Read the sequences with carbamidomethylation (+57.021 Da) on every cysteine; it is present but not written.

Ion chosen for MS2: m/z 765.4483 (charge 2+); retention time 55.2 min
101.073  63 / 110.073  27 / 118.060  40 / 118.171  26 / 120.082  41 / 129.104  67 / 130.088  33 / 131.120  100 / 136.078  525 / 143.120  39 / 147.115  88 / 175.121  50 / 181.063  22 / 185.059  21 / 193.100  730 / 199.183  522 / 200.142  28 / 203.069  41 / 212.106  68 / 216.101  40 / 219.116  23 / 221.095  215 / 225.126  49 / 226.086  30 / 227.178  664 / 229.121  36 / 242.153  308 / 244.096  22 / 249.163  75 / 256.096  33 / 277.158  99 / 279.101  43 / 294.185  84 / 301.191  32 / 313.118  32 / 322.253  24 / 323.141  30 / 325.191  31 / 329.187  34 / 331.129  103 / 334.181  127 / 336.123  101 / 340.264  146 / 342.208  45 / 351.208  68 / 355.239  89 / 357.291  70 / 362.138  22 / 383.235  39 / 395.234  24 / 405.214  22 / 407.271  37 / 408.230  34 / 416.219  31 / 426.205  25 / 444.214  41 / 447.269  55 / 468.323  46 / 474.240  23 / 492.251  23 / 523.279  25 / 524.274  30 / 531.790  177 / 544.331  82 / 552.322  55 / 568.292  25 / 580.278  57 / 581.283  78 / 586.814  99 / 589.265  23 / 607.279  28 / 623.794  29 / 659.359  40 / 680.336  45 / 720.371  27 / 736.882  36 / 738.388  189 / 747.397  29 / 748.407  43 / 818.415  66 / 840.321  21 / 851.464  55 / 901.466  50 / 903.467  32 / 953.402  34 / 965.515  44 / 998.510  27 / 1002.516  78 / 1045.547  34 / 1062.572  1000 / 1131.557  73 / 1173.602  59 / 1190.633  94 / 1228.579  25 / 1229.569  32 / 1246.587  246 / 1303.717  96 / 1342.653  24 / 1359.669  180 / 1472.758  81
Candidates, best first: {"LILQPNIGEYTLR": "99%"}
Mods: none | Precursor error: +13.5 ppm | Bonds covered: 7 of 12 | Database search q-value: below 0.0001
Matched peaks: 1062.572 y9, 227.178 b2, 136.078 Y immonium, 199.183 a2, 242.153 LQ internal, 738.388 y6, 531.790 y9^2, 340.264 b3, 586.814 y10-H2O^2, 1303.717 y11, 1190.633 y10, 355.239 ILQ internal, 212.106 PN internal, 101.073 Q immonium, 1173.602 y10-NH3, 552.322 y4, 175.121 y1, 468.323 b4, 965.515 y8, 1045.547 y9-NH3, 325.191 PNI internal, 720.371 y6-H2O, 523.279 y9-NH3^2, 322.253 b3-H2O

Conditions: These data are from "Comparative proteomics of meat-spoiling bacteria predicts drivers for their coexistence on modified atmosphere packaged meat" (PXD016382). Sample conditions: material: bacterial cells; medium: meat simulation medium; time: exponential growth phase. Digestion enzyme: trypsin. Spectra from Q Exactive HF-X, fragmentation method HCD.